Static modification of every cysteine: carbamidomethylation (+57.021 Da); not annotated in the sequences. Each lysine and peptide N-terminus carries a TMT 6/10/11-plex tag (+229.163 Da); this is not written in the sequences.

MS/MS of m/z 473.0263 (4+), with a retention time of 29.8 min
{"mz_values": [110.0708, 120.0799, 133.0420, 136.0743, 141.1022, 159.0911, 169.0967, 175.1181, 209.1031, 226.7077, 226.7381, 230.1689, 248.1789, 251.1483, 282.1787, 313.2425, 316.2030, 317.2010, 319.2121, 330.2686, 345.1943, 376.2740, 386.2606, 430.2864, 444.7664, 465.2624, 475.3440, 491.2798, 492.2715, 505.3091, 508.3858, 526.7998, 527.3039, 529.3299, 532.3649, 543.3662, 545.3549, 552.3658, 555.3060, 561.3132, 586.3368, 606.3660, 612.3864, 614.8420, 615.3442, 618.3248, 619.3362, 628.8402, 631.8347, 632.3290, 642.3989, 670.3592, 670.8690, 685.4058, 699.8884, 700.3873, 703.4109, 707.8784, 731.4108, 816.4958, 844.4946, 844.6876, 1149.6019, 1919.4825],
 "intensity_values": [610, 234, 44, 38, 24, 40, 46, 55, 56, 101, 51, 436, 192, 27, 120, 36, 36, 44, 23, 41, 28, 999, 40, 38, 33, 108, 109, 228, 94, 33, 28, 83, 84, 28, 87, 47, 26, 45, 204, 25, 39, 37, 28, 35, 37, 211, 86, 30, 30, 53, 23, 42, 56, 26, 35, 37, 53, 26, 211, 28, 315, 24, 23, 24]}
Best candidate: ATTDLLHAGFTGVK (confident)
Modifications: only the fixed ones
Theoretical neutral mass: 1888.0824 Da
Matched intensity: 69%
Observed mass: 1888.076 Da
Fragment annotation: 110.07 H immonium, 120.08 F immonium, 209.10 internal HA, 230.17 intact tag, 251.15 internal LH, 376.27 y1, 475.34 y2, 491.28 b7²⁺, 526.80 b8²⁺, 527.30 b8²⁺ M+1, 532.36 y3, 555.31 b9²⁺, 618.32 b4, 619.34 b4 M+1, 628.84 b10²⁺, 670.36 b11-H2O²⁺, 670.87 b11-H2O²⁺ M+1, 703.41 a5, 707.88 b12²⁺, 731.41 b5, 816.50 a6, 844.49 b6

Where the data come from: Sample source (organism): Arabidopsis thaliana. The sample: material: whole seedlings. Cleavage enzyme: trypsin. Setup: Q Exactive, HCD.